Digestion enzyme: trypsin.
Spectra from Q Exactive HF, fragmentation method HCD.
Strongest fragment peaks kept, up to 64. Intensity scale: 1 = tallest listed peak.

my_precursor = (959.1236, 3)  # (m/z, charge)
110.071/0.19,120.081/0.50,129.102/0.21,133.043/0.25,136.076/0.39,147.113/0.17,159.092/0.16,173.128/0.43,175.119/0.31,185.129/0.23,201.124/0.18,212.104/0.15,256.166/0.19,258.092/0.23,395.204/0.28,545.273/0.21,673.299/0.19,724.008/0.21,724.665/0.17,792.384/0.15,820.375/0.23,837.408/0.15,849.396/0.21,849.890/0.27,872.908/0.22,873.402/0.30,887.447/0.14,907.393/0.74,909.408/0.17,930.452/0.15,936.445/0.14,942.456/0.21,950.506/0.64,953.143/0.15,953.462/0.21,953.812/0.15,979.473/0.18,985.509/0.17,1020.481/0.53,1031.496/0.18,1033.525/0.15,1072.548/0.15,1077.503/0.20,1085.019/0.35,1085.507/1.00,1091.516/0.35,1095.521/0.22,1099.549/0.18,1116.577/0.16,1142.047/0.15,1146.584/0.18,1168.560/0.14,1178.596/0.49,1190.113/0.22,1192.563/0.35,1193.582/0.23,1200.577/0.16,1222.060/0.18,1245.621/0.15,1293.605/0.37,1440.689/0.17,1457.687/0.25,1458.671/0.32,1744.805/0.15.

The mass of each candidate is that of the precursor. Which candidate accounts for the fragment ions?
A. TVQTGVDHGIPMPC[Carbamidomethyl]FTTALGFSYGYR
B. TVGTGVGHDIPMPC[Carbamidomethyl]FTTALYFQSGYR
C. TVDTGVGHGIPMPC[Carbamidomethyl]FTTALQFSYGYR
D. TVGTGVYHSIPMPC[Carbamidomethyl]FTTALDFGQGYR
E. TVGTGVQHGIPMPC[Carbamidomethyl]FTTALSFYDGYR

The answer is E.

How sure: 0.99
Annotated peaks:
110.071,imm. H
120.081,imm. F
133.043,imm. C(cam)
136.076,imm. Y
173.128,a2
175.119,y1
185.129,AL internal
201.124,b2
258.092,PC[Carbamidomethyl] internal
395.204,y3
673.299,y5
820.375,y6
837.408,b9
849.396,y14 2+
907.393,y7
950.506,b10
953.462,parent-NH3 3+
1020.481,y8
1091.516,y9
1178.596,b12
1192.563,y10
1222.060,y21-NH3 2+
1293.605,y11
1440.689,y12